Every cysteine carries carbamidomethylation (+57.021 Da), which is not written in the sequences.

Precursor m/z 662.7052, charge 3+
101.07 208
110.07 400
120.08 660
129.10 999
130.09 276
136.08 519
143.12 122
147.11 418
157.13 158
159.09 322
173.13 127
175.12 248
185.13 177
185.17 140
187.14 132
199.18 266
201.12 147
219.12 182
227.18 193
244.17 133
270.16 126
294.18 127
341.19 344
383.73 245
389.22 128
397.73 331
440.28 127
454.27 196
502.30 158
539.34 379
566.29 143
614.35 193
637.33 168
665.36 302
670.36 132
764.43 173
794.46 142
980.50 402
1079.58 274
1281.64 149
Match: KTLSHNLLVSEVYNQLK [firm]
Modified residues: none; Molecular formula: C89H148N24O27; Share of listed intensity explained: 60%; Bond coverage: 8 of 16; Precursor neutral mass: 1985.094 Da; Order taken from the database: K1-N6, S10-E11, N14-L16
Fragment assignments: 101.07 = imm Q, 110.07 = imm H, 129.10 = y1-H2O+, 130.09 = y1-NH3+, 136.08 = imm Y, 147.11 = y1+, 173.13 = int. LS-CO, 199.18 = int. LL-CO, 201.12 = int. LS, 227.18 = int. LL, 341.19 = b6++, 389.22 = b7-NH3++, 397.73 = b7++, 454.27 = b8++, 502.30 = y4+, 665.36 = y5+, 764.43 = y6+, 794.46 = b7+, 980.50 = y8+, 1079.58 = y9+

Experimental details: The sample derives from Homo sapiens. Recorded for this sample: strain: VCaP; material: prostate cancer cell line. Digestion of the proteins employed trypsin. Fragmentation was carried out by HCD, with Q Exactive Plus as the instrument.